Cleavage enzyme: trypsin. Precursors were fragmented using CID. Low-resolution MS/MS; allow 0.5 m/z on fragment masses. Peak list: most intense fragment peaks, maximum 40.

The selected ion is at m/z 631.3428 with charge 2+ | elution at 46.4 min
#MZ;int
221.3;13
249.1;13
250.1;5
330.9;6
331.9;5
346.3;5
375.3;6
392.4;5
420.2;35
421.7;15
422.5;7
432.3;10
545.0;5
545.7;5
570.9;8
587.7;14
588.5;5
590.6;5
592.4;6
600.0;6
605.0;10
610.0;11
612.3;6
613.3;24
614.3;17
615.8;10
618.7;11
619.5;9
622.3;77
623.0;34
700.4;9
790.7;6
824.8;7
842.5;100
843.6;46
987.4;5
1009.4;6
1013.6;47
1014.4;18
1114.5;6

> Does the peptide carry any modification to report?
No, none to report.

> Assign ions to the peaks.
mz,ion
432.3,y4
842.5,y8
421.7,y8++
1013.6,y10
1114.5,y11
249.1,b2
420.2,b4
700.4,b7-NH3
221.3,a2
622.3,parent-H2O++
843.6,y8 iso1
1014.4,y10 iso1

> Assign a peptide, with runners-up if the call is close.
FTGNPEALTLAK
Confidence: 99%

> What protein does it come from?
DUF1680 family protein (SAMN02745229_03546, A0A1M6DJG9, Butyrivibrio fibrisolvens), residues 171 to 182.

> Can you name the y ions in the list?
y4, y8, y10 and y11.

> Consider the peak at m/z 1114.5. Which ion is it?
You are looking at y11 at m/z 1114.5, which corresponds to the last 11 residues (TGNPEALTLAK), charge 1+.

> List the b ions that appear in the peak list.
b2 and b4.